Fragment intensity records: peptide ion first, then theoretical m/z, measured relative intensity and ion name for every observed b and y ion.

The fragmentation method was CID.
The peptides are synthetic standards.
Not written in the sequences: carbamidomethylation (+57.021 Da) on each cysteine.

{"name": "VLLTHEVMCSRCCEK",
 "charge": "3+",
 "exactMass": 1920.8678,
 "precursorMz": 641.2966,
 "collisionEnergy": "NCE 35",
 "mass_to_charge": [213.160, 276.155, 298.612, 326.244, 347.200, 376.663, 420.179, 427.292, 436.186, 500.194, 542.270, 564.350, 596.217, 615.248, 679.770, 693.393, 743.852, 748.299, 752.318, 792.461, 798.823, 839.350, 855.365, 888.388, 911.907, 923.502, 999.380, 1083.533, 1130.421, 1229.489, 1358.532],
 "abundance": [0.04, 0.01, 0.01, 0.02, 0.01, 0.01, 0.01, 0.02, 0.01, 0.02, 0.03, 0.07, 0.03, 0.08, 0.13, 0.02, 0.01, 0.39, 0.01, 0.02, 0.51, 0.01, 1.00, 0.08, 0.09, 0.02, 0.01, 0.01, 0.01, 0.01, 0.01],
 "ion": ["b2", "y2", "y4++", "b3", "b6++", "y5++", "y6++", "b4", "y3", "y7++", "b9++", "b5", "y4", "y9++", "y10++", "b6", "b12++", "y11++", "y5", "b7", "y12++", "y6", "y13++", "b14++", "y14++", "b8", "y7", "b9", "y8", "y9", "y10"]}

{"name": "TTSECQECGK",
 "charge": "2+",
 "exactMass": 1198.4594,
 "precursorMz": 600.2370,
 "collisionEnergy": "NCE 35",
 "mass_to_charge": [203.103, 364.165, 391.152, 419.177, 493.208, 499.189, 549.713, 579.208, 621.266, 781.297, 836.309, 910.339, 996.340, 997.371],
 "abundance": [0.07, 0.14, 0.07, 0.14, 0.27, 0.59, 0.27, 0.46, 0.05, 0.45, 0.20, 0.13, 0.12, 1.00],
 "ion": ["b2", "y3", "y6++", "b4", "y4", "y8++", "y9++", "b5", "y5", "y6", "b7", "y7", "b8", "y8"]}

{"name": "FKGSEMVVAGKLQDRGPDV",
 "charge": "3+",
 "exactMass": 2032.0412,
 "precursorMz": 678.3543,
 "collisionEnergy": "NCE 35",
 "mass_to_charge": [233.113, 272.148, 275.137, 276.171, 330.166, 333.192, 387.187, 390.191, 420.224, 450.233, 475.244, 503.755, 514.280, 542.791, 543.289, 549.267, 567.802, 578.309, 624.344, 658.315, 680.307, 688.374, 742.898, 745.887, 779.376, 786.374, 807.419, 823.938, 850.935, 852.448, 878.444, 879.446, 899.458, 943.494, 949.481, 958.488, 1006.503, 1027.553, 1084.575, 1134.598, 1155.612, 1254.680],
 "abundance": [0.01, 0.01, 0.01, 0.04, 0.01, 0.01, 0.01, 0.01, 0.01, 0.01, 0.01, 0.01, 0.03, 0.09, 0.09, 0.02, 0.03, 0.05, 0.08, 0.06, 0.01, 0.01, 0.06, 0.07, 0.04, 0.04, 0.06, 0.03, 0.08, 0.02, 0.03, 1.00, 0.06, 0.01, 0.03, 0.03, 0.01, 0.01, 0.03, 0.01, 0.01, 0.01],
 "ion": ["y2", "y5++", "b5++", "b2", "y3", "b3", "y4", "b7++", "b4", "y8++", "b9++", "b10++", "y9++", "y10++", "y5", "b5", "b11++", "y11++", "b12++", "y6", "b6", "b13++", "y14++", "b14++", "b7", "y7", "y15++", "b15++", "y16++", "b16++", "b8", "y17++", "y8", "y18++", "b9", "b18++", "b10", "y9", "y10", "b11", "y11", "y12"]}

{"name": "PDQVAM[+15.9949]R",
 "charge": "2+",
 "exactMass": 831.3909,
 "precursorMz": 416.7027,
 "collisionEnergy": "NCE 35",
 "mass_to_charge": [175.119, 213.087, 322.154, 341.146, 368.176, 393.191, 440.214, 492.260, 511.251, 620.318, 658.286, 735.345],
 "abundance": [0.45, 0.61, 0.18, 0.37, 0.05, 0.55, 0.26, 0.44, 0.30, 1.00, 0.10, 0.23],
 "ion": ["y1", "b2", "y2", "b3", "y6++", "y3", "b4", "y4", "b5", "y5", "b6", "y6"]}

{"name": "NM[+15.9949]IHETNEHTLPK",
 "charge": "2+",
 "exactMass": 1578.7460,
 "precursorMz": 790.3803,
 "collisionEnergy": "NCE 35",
 "mass_to_charge": [244.166, 262.086, 357.250, 375.170, 458.297, 470.248, 512.229, 561.735, 595.356, 603.299, 612.259, 641.271, 659.841, 668.801, 717.328, 724.399, 733.359, 742.319, 838.442, 856.362, 939.489, 985.404, 1068.532, 1122.463, 1205.591, 1223.511, 1318.675, 1336.595, 1433.648],
 "abundance": [0.25, 0.16, 0.12, 0.10, 0.11, 0.01, 0.21, 0.05, 0.19, 0.62, 0.28, 0.20, 0.70, 0.21, 0.11, 0.15, 0.17, 0.12, 0.17, 0.06, 0.40, 0.25, 0.50, 0.09, 0.91, 0.18, 0.51, 1.00, 0.01],
 "ion": ["y2", "b2", "y3", "b3", "y4", "y8++", "b4", "b9++", "y5", "y10++", "b10++", "b5", "y11++", "b11++", "b12++", "y6", "y12++", "b6", "y7", "b7", "y8", "b8", "y9", "b9", "y10", "b10", "y11", "b11", "b12"]}

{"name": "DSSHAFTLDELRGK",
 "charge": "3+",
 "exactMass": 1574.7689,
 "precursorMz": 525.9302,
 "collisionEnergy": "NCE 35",
 "mass_to_charge": [203.066, 204.134, 214.082, 237.163, 290.098, 301.685, 323.135, 359.198, 360.235, 373.659, 415.740, 427.157, 466.264, 473.319, 487.714, 498.194, 539.798, 552.236, 575.317, 602.362, 608.778, 643.846, 645.263, 687.362, 715.339, 717.389, 730.878, 746.310, 830.473, 859.394, 931.521, 974.421, 1078.589, 1103.464, 1149.626, 1216.548],
 "abundance": [0.06, 0.03, 0.01, 0.07, 0.08, 0.26, 0.01, 0.25, 0.11, 0.05, 0.28, 0.08, 0.13, 0.26, 1.00, 0.10, 0.21, 0.01, 0.45, 0.27, 0.01, 0.68, 0.23, 0.99, 0.12, 0.66, 0.03, 0.25, 0.09, 0.07, 0.03, 0.15, 0.02, 0.04, 0.01, 0.01],
 "ion": ["b2", "y2", "b4++", "y4++", "b3", "y5++", "b6++", "y6++", "y3", "b7++", "y7++", "b4", "y8++", "y4", "b9++", "b5", "y9++", "b10++", "y10++", "y5", "b11++", "y11++", "b6", "y12++", "b13++", "y6", "y13++", "b7", "y7", "b8", "y8", "b9", "y9", "b10", "y10", "b11"]}